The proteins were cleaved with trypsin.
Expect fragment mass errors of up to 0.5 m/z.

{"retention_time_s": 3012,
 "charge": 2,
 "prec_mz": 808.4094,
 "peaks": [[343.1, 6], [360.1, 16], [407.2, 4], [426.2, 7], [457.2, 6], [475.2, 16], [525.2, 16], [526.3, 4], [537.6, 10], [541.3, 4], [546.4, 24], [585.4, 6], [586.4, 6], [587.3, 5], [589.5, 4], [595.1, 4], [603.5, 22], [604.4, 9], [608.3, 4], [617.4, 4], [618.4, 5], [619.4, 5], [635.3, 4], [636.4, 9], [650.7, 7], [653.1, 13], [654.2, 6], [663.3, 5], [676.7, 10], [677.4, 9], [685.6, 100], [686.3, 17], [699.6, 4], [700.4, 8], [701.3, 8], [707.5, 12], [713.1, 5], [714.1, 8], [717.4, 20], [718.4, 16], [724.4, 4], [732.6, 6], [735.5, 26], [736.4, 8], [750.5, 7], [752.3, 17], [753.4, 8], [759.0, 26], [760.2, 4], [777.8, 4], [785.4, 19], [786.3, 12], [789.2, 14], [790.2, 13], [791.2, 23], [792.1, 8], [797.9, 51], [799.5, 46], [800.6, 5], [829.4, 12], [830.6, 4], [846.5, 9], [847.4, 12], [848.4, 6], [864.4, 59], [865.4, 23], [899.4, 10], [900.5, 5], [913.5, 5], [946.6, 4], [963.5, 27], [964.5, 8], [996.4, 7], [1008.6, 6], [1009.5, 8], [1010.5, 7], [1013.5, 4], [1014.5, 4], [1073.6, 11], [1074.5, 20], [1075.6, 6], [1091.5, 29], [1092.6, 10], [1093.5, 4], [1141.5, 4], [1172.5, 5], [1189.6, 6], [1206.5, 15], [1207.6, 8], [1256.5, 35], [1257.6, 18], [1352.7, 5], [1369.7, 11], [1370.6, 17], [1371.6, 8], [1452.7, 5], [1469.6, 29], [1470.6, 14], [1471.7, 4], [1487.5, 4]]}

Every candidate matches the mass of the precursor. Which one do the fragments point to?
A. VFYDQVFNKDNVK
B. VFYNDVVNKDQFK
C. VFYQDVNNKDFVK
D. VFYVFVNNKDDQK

The answer is A.

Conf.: 99%
Peak annotations: y3-NH3 343.1, y3 360.1, y4-H2O 457.2, y4 475.2, b4 525.2, b4 isotope 526.3, y9^2 546.4, b5-H2O 635.3, b5 653.1, b5 isotope 654.2, y11^2 685.6, y6 717.4, b12^2 735.5, b6 752.3, b6 isotope 753.4, y12^2 759.0, prec-H2O^2 799.5, y7-NH3 847.4, y7-NH3 isotope 848.4, y7 864.4, y7 isotope 865.4, b7 899.4, b7 isotope 900.5, y8 963.5, y8 isotope 964.5, b8-NH3 996.4, b8 1013.5, y9-NH3 1074.5, y9-NH3 isotope 1075.6, y9 1091.5, y9 isotope 1092.6, b9 1141.5, y10-NH3 1189.6, y10 1206.5, y10 isotope 1207.6, b10 1256.5, b10 isotope 1257.6, y11 1369.7, b11 1370.6, b11 isotope 1371.6, b12 1469.6, b12 isotope 1470.6